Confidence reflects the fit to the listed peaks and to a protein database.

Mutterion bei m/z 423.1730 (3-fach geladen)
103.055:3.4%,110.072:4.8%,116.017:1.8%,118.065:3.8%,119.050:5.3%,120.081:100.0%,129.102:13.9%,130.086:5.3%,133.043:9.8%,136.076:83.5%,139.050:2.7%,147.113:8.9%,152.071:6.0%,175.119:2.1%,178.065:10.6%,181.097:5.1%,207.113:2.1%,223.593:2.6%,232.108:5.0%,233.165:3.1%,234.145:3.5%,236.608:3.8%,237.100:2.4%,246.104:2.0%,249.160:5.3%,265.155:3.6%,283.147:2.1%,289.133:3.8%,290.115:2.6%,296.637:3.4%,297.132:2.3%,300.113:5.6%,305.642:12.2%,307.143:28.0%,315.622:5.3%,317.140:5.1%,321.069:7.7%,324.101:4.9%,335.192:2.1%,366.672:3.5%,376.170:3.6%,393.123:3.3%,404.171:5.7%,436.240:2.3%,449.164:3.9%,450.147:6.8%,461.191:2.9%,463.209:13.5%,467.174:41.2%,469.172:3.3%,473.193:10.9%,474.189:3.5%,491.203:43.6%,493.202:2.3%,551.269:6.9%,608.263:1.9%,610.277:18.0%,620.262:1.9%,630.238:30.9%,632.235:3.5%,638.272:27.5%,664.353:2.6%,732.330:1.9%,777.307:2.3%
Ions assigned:
| m/z | ion |
|---|---|
| 147.113 | y1 |
| 307.143 | y2 |
| 467.174 | y3 |
| 630.238 | y4 |
| 315.622 | y4++ |
| 777.307 | y5 |
| 317.140 | b2 |
| 404.171 | b3 |
| 491.203 | b4 |
| 246.104 | b4++ |
| 638.272 | b5 |
| 129.102 | y1-H2O |
| 130.086 | y1-NH3 |
| 289.133 | y2-H2O |
| 290.115 | y2-NH3 |
| 449.164 | y3-H2O |
| 450.147 | y3-NH3 |
| 300.113 | b2-NH3 |
| 473.193 | b4-H2O |
| 237.100 | b4-H2O++ |
| 620.262 | b5-H2O |
| 133.043 | a1 |
| 463.209 | a4 |
| 610.277 | a5 |
| 321.069 | int C(cam)C(cam) |
| 324.101 | int YC(cam) |
| 120.081 | imm. F |
| 136.076 | imm. Y |
Best hit: C(cam)RSSFYC(cam)C(cam)K, probability 99%
Chemical formula: C51H78N16O16S3
Precursor error: +2.2 ppm
Source protein: Egl nine homolog 1 (EGLN1, Q9GZT9)
Protein positions: 36-44
Taxon: Homo sapiens
Measured neutral mass: 1266.497 Da

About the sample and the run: This one is from Homo sapiens. Conditions of this sample: strain: HEK293T; medium: DMEM with 10% fetal calf serum and 2 mM glutamine; method: Q Exactive, HCD, label-free. Peptides were produced with trypsin as the protease. Fragmentation was carried out by HCD.